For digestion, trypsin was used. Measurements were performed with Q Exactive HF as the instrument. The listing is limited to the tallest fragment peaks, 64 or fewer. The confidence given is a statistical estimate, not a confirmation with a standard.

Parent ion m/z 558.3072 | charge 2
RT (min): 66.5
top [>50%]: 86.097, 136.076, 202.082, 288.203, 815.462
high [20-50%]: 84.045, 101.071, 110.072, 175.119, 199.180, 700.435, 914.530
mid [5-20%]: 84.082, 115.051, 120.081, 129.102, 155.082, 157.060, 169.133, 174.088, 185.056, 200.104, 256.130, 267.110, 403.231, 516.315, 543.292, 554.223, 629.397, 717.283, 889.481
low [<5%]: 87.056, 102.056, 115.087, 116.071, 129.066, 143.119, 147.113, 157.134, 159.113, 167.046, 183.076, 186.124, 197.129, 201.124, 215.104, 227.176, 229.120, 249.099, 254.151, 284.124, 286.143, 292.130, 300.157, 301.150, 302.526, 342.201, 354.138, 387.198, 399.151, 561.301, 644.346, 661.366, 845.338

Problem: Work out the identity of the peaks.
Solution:
* 175.12 = y1
* 288.20 = y2
* 403.23 = y3
* 516.32 = y4
* 629.40 = y5
* 700.44 = y6
* 815.46 = y7
* 914.53 = y8
* 202.08 = b2
* 301.15 = b3
* 185.06 = b2-17
* 284.12 = b3-17
* 399.15 = b4-17
* 174.09 = a2
* 199.18 = internal-LI-28
* 201.12 = internal-ID-28
* 215.10 = internal-VD
* 227.18 = internal-LI
* 229.12 = internal-ID
* 300.16 = internal-DAL
* 342.20 = internal-LID
* 86.10 = L/I immonium
* 87.06 = N immonium

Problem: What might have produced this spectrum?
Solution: SNVDALIDLR
Match probability: 0.99

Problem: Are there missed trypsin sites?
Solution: None present.